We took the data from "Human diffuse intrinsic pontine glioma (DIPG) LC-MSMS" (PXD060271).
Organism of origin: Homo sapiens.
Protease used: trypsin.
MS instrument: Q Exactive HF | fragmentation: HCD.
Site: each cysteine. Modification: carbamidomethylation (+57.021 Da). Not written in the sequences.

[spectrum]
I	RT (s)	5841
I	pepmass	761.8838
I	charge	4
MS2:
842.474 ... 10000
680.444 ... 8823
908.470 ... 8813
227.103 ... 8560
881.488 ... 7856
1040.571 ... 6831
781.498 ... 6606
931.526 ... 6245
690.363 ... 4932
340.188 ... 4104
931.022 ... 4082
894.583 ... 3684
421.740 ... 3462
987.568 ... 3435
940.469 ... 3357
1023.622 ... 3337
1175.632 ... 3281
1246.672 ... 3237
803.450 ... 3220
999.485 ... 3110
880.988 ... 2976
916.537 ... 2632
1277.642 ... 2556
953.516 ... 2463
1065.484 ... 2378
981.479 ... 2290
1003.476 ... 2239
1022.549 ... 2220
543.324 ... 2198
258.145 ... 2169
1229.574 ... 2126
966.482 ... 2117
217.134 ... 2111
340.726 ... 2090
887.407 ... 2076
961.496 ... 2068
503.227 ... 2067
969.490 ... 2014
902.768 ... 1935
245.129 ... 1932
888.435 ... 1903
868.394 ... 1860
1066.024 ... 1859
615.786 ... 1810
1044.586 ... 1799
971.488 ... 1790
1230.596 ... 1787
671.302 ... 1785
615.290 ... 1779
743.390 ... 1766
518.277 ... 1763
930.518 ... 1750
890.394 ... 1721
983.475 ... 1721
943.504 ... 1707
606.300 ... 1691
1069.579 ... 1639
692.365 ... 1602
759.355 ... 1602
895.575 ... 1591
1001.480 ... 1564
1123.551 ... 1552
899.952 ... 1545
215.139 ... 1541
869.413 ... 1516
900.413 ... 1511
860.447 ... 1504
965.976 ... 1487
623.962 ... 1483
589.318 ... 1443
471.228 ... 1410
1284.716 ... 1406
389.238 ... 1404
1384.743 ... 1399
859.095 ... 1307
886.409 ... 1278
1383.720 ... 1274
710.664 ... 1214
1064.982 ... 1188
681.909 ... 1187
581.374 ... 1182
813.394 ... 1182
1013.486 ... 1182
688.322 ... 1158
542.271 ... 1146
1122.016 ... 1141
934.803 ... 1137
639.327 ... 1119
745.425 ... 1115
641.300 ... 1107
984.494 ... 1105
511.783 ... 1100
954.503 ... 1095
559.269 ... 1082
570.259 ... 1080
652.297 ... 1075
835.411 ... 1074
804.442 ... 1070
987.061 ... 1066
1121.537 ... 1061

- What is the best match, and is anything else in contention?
  PELMAEKDSLDPSFTHAMQLLTAEIEK
Probability: 99%

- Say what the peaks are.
  389.238 (y3), 518.277 (y4), 589.318 (y5), 690.363 (y6), 803.450 (y7), 916.537 (y8), 1044.586 (y9), 1175.632 (y10), 1246.672 (y11), 1383.720 (y12), 692.365 (y12 2+), 908.470 (y16 2+), 965.976 (y17 2+), 1066.024 (y19 2+), 1123.551 (y20 2+), 227.103 (b2), 340.188 (b3), 471.228 (b4), 542.271 (b5), 671.302 (b6), 1001.480 (b9), 1229.574 (b11), 615.290 (b11 2+), 623.962 (b17 3+), 1064.982 (b19 2+), 1121.537 (b20 2+), 258.145 (y2-H2O), 899.952 (y16-NH3 2+), 641.300 (internal PSFTHA), 615.786 (b11 2+ M+1), 966.482 (y17 2+ M+1), 1065.484 (b19 2+ M+1)